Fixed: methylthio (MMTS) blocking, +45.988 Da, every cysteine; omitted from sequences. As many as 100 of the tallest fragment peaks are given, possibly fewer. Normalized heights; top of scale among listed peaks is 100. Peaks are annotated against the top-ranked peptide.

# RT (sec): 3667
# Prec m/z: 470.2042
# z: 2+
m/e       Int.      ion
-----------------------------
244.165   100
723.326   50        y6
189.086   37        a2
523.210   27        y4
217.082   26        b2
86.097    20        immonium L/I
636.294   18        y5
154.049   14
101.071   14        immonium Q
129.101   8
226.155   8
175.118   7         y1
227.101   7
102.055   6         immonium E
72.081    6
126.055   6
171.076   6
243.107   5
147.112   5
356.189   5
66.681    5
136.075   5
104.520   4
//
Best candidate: SESLCQAR (very high)
Modified residues: only the fixed ones
Error: -1.2 ppm
Share of listed intensity explained: 53%
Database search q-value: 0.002
Protein: Serine hydroxymethyltransferase, mitochondrial (SHM1, P37292)
Residues whose order the peaks leave open: S1-E2, C5-A7

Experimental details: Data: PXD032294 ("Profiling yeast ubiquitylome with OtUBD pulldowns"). Derived from Saccharomyces cerevisiae. Recorded for this sample: material: whole cell lysate, affinity pulldown eluate; medium: YPD; time: mid-exponential phase. enzyme=trypsin. Measured on Q Exactive.